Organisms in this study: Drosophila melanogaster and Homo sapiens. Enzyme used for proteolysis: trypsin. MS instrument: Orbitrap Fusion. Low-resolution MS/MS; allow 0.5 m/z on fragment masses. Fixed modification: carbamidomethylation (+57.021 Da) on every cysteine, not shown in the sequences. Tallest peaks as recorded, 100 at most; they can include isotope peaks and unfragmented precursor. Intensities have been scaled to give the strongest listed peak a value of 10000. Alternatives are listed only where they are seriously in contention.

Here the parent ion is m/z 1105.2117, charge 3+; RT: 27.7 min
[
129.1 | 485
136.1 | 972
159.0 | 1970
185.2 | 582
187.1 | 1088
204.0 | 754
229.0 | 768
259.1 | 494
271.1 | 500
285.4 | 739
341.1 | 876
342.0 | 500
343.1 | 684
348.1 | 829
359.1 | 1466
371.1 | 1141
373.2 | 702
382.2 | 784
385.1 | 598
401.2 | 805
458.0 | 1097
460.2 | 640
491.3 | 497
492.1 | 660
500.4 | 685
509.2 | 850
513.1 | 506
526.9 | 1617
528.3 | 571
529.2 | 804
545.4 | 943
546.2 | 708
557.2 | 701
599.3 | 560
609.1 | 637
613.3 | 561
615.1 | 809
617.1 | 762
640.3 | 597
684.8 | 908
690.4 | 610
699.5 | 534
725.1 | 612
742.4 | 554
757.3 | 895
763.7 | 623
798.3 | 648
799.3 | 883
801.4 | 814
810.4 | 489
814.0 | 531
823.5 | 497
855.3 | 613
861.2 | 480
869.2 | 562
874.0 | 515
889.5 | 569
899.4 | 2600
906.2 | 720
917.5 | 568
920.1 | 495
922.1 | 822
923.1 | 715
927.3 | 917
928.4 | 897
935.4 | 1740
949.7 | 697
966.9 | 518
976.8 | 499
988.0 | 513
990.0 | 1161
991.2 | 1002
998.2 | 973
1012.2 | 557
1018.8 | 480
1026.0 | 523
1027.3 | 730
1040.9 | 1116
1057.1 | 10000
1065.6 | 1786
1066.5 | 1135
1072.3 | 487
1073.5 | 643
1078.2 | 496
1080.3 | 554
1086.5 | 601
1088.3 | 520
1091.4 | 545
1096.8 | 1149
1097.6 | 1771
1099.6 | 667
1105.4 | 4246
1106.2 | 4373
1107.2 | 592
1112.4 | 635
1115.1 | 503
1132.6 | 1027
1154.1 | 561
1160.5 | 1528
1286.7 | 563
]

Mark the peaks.
371.1: y3
557.2: y5
798.3: y8
899.4: y9
935.4: y19 2+
1040.9: y21 2+
187.1: b2
359.1: b4
341.1: b4-H2O
1057.1: b21-H2O 2+
159.0: a2

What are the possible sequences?
- SVGDGEVVEFDVVIGEKGNEAANVTGPSGEPVR (0.99)

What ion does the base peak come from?
At m/z 1057.1: b21-H2O 2+, corresponding to the first 21 residues (SVGDGEVVEFDVVIGEKGNEA), charge 2+ after loss of water.

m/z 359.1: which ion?
You are looking at b4 at m/z 359.1, which corresponds to the first 4 residues (SVGD), charge 1+.